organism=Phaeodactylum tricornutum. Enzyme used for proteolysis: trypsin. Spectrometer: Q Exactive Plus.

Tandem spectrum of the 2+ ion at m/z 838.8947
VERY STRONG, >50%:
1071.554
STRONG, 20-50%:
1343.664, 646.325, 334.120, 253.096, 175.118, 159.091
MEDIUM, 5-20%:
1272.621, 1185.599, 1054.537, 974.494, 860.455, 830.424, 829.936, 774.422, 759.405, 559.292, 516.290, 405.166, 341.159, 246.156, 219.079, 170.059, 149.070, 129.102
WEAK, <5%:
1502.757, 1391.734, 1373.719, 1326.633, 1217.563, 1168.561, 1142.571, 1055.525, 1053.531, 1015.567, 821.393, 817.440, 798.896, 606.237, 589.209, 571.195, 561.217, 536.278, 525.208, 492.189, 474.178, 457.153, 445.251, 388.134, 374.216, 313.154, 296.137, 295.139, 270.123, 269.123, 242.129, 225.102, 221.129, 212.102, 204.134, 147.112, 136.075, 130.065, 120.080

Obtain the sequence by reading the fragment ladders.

The precursor sits at m/z 838.8947 with charge 2+, so the neutral mass is 1675.775 Da.

y-ion series, C-terminus onward, starting at 19.018 (water plus a proton):
y1 175.118: +156.100 = R
y2 246.156: +71.038 = A
y3 374.216: +128.060 = Q
y4 445.251: +71.035 = A
y5 559.292: +114.041 = N
y6 646.325: +87.033 = S
y7 759.405: +113.080 = L/I
y8 860.455: +101.050 = T
y9 974.494: +114.039 = N
y10 1071.554: +97.060 = P
y11 1185.599: +114.045 = N
y12 1272.621: +87.022 = S
y13 1343.664: +71.043 = A
Going from the last y ion to the whole peptide (MH+): 333.12 = possibly M(+15.99) + W

b ions, from the N-terminus, starting at a proton (1.007):
b2 334.120: +333.113 = possibly M(+15.99) + W
b4 492.189: +158.069 = possibly A + S, or G + T
b5 606.237: +114.048 = N

Sequence with mass gaps: <gap 333.113>ASNPNTLSNAQAR. Any L could be I.

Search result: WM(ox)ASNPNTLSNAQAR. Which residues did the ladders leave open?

Gap 333.113 -> WM(ox) (333.115)
Its calculated mass is 1675.774 Da, and the precursor gives 1675.775.

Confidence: 99%
Interpreted peaks: 175.118 y1, 246.156 y2, 374.216 y3, 445.251 y4, 559.292 y5, 646.325 y6, 759.405 y7, 860.455 y8, 974.494 y9, 1071.554 y10, 536.278 y10^2, 1185.599 y11, 1272.621 y12, 1343.664 y13, 334.120 b2, 492.189 b4, 606.237 b5, 1053.531 y10-H2O, 1054.537 y10-NH3, 1168.561 y11-NH3, 1326.633 y13-NH3, 270.123 b2-CH4SO, 341.159 b3-CH4SO, 474.178 b4-H2O, 589.209 b5-NH3, 212.102 NP internal, 219.079 M(ox)A internal, 159.091 immonium W